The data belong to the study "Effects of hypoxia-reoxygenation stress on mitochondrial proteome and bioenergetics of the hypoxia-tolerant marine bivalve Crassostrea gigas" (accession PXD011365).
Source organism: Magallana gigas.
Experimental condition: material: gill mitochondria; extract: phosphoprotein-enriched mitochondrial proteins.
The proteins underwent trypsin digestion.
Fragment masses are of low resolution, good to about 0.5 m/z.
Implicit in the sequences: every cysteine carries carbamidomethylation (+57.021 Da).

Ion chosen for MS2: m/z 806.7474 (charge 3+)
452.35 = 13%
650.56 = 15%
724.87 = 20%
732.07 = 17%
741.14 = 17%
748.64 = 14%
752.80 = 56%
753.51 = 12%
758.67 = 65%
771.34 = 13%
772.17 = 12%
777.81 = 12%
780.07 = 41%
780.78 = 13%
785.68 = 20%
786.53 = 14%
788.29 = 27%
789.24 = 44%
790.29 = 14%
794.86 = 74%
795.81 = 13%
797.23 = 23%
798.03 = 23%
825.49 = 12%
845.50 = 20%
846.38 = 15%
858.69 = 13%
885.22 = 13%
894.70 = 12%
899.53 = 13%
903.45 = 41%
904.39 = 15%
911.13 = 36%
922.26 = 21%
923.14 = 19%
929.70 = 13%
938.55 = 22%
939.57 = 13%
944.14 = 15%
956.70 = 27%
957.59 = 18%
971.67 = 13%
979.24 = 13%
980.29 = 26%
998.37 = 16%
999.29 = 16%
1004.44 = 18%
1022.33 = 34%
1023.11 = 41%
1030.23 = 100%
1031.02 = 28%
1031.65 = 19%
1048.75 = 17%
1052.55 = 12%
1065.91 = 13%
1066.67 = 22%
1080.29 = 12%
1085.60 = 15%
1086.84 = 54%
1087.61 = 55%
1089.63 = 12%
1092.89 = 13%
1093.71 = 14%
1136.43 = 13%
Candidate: IGVSPEEILFLTDTPEEATAASK
How sure: probable, 90%
Modified residues: none; Chemical formula: C107H172N24O39; Calculated monoisotopic mass: 2417.2214 Da; Precursor mass error: -0.4 ppm; Bonds covered: 9 of 22
Peak identities: 903.45 (y9); 1004.44 (y10); 741.14 (y14^2+); 1031.65 (y19^2+); 825.49 (b8); 938.55 (b9); 1085.60 (b10); 650.56 (b12^2+); 758.67 (b14^2+); 971.67 (b18^2+); 1022.33 (b19^2+); 904.39 (y9 13C); 939.57 (b9 13C)